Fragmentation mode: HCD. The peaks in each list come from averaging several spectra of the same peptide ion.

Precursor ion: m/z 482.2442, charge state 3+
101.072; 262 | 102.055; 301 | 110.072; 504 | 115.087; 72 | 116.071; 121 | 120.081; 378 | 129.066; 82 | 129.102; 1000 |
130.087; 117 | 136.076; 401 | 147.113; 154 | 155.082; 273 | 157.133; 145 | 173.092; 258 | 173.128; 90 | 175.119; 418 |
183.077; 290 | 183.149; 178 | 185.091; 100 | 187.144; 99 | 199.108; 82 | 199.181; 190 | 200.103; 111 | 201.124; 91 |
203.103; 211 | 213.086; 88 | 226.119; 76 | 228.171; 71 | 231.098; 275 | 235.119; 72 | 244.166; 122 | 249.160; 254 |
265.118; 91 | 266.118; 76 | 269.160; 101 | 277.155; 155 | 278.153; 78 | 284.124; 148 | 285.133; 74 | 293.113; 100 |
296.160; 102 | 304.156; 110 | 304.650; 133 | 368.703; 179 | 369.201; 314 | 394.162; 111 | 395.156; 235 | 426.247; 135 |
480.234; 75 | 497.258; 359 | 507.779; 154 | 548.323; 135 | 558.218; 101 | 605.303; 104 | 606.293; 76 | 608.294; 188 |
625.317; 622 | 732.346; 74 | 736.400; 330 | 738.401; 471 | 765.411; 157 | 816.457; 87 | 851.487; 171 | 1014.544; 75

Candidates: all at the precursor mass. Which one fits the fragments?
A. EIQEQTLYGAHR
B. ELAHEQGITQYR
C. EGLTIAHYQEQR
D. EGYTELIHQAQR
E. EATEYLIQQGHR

The answer is EATEYLIQQGHR, option E.

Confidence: very strong, 99%
Fragment annotation:
y5	625.317
immonium H	110.072
y6	738.401
y1	175.119
immonium Y	136.076
y4	497.258
y3	369.201
a1	102.055
b2-H2O	183.077
int. TE	231.098
immonium Q	101.072
a2	173.092
int. YL-CO	249.160
int. TE-CO	203.103
y5-NH3	608.294
y7	851.487
int. YL	277.155
y8²⁺	507.779
b3-H2O	284.124
y7²⁺	426.247
y5-NH3²⁺	304.650
int. TEY	394.162
int. EY	293.113
int. EY-CO	265.118
int. TE-H2O	213.086
y4-NH3	480.234
y8	1014.544